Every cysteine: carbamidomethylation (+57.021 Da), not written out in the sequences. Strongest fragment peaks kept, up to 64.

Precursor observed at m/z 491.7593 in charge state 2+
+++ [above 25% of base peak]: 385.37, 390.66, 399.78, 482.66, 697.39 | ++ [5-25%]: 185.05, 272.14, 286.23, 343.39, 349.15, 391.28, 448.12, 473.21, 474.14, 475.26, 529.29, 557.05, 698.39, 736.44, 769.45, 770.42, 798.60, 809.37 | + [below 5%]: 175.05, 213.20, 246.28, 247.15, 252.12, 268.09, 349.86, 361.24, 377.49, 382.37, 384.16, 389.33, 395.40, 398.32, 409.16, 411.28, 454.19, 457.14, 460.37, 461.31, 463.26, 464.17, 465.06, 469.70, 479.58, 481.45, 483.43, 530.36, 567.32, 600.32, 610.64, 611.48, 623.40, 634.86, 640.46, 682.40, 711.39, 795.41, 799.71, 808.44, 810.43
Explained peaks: y1 = 175.05 | b2 = 185.05 | b3-H2O = 268.09 | y2 = 272.14 | b3 = 286.23 | y6 2+ = 349.15 | y7 2+ = 399.78 | b5 = 454.19 | prec-H2O 2+ = 482.66 | y4 = 529.29 | y4 13C = 530.36 | y5 = 600.32 | b6 = 640.46 | y6 = 697.39 | y6 13C = 698.39 | b7 = 711.39 | y7 = 798.60 | y7 13C = 799.71 | b8 = 808.44
Potential peptides:
#1 SPTPAWAPR - 0.99
Modifications: none; Chemical formula: C45H67N13O12; Theoretical neutral mass: 981.5032 Da; Explained intensity: 39%; Bond coverage: 7 of 8; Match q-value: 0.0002; From protein: Lipoprotein (MXAN_4400, Q1D450); Taxon: Myxococcus xanthus; Residues the ladder does not order: S1-P2

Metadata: The biological source of the sample is Myxococcus xanthus DK 1622. Enzyme: trypsin. Mass spectrometer LTQ Orbitrap Velos, fragmentation CID. MS2 resolution: low (0.5 m/z tolerance).